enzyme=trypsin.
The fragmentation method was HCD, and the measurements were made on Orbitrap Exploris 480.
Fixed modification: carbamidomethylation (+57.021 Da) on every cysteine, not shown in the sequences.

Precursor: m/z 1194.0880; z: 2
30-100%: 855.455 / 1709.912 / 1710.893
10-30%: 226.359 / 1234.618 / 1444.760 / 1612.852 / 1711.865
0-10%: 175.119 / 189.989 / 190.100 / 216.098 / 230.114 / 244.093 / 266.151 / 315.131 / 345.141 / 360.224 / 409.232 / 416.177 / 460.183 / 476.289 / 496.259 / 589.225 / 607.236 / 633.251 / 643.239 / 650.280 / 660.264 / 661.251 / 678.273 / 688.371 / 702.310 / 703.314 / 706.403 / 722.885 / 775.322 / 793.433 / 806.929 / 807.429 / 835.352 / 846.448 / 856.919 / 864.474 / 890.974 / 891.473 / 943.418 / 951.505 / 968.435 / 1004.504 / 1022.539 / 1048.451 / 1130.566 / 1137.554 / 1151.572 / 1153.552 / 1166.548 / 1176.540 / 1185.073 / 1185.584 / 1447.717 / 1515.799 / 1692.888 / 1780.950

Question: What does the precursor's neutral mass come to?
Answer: The neutral mass is 2386.161 Da, from (m/z − 1.00728) × 2.

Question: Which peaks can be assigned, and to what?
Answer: y17++ (855.455), y17+ (1709.912), y14+ (1444.760), y12+ (1234.618), y16+ (1612.852), y10+ (1022.539), internal-APP (266.151), internal-PPAPL (476.289), b6+ (678.273), b5+ (607.236), y6+ (706.403), y3+ (409.232), b5-H2O+ (589.225), y18++ M+1 (891.473), b6-NH3+ (661.251), y18++ (890.974), y1+ (175.119), p-NH3++ (1185.584), internal-NEA (315.131), y18+ (1780.950), b6-H2O+ (660.264), internal-ASA (230.114), y15+ (1515.799), b9+ (943.418), y7+ (793.433), internal-TNE (345.141), b4-H2O+ (460.183), internal-NE (244.093), internal-TNEA (416.177), y9+ (951.505), y16++ M+1 (807.429), internal-TN (216.098), y4+ (496.259), p-H2O++ (1185.073), y17-NH3+ (1692.888), y14++ (722.885), b11+ (1153.552), y16++ (806.929), b7+ (775.322), y11+ (1137.554), y8+ (864.474), a6+ (650.280)

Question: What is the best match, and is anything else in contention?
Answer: {"DFTNEAPPAPLPDASASPLSPHR": 0.99}